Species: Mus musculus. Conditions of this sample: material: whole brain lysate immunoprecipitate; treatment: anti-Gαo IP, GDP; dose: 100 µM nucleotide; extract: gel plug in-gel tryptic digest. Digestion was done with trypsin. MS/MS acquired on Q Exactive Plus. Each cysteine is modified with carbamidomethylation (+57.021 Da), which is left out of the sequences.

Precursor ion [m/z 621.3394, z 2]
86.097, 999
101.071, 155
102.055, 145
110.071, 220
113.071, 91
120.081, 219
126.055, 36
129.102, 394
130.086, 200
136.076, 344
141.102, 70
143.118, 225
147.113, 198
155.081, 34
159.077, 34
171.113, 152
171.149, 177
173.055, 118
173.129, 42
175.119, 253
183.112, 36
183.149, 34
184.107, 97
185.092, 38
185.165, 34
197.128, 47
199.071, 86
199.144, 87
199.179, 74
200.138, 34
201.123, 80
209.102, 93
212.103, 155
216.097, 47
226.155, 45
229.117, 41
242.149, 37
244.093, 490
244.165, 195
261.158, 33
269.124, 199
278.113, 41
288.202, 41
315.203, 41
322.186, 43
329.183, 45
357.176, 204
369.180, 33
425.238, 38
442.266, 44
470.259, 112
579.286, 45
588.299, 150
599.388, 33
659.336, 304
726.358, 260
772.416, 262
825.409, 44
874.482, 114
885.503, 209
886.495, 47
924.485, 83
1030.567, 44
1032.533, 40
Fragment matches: 147.113 (y1); 244.165 (y2); 315.203 (y3); 588.299 (y6); 659.336 (y7); 772.416 (y8); 885.503 (y9); 173.055 (b2); 244.093 (b3); 357.176 (b4); 470.259 (b5); 129.102 (y1-18); 130.086 (y1-17); 226.155 (y2-18); 216.097 (a3); 329.183 (a4); 442.266 (a5); 242.149 (internal-GAL); 86.097 (immonium L/I); 102.055 (immonium E)
Interpretation: DGALLIAGSEAPK
Confidence in the match: 99%
Modifications: none; Calculated mass: 1240.6663 Da; Error: -1.7 ppm; Share of listed intensity explained: 51%; Bond coverage: 9 of 12; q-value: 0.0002; Protein's organism: Mus musculus